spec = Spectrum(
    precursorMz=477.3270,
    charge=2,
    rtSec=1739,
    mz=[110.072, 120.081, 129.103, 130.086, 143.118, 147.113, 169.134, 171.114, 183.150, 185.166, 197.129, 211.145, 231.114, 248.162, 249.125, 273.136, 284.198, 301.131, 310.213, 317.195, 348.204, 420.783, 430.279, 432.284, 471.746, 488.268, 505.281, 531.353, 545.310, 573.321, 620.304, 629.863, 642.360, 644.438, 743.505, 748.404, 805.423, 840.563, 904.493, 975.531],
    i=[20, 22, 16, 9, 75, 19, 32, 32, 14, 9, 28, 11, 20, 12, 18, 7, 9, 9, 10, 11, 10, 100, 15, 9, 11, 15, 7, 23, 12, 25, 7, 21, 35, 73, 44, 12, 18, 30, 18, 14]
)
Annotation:
- 147.113: y1+ +K
- 432.284: y4+ +ATL
- 531.353: y5+ +V
- 644.438: y6+ +I
- 743.505: y7+ +V
- 840.563: y8+ +P
- 420.783: y8++
- 211.145: b2+ +IP
- 310.213: b3+ +V
- 129.103: y1-H2O+
- 130.086: y1-NH3+
- 183.150: a2+
Candidates:
* IPVIVATLK | secure
Formula: C46H84N10O11
Calculated monoisotopic mass: 952.6321 Da
Precursor error: +7.7 ppm
Matched intensity: 40%
Cleavages seen: 6 of 8
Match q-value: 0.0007
Protein's organism: Methanococcus maripaludis
Observed mass: 952.639 Da
Probable second peptide in the scan: AVLGLAGVKDAWTK [z=3] - b2+ 171.114, y2+ 248.162, b3+ 284.198, y4+ 505.281, y5+ 620.304, y6+ 748.404, y8+ 904.493, y9+ 975.531

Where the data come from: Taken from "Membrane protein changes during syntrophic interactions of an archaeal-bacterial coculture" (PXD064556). The study covers Nitratidesulfovibrio vulgaris str. Hildenborough and Methanococcus maripaludis S2. Sample details: material: whole cells; medium: CCMA medium, anaerobic, 37 °C; time: stationary phase. Peptides were produced with trypsin as the protease. Setup: Orbitrap Exploris 480, HCD.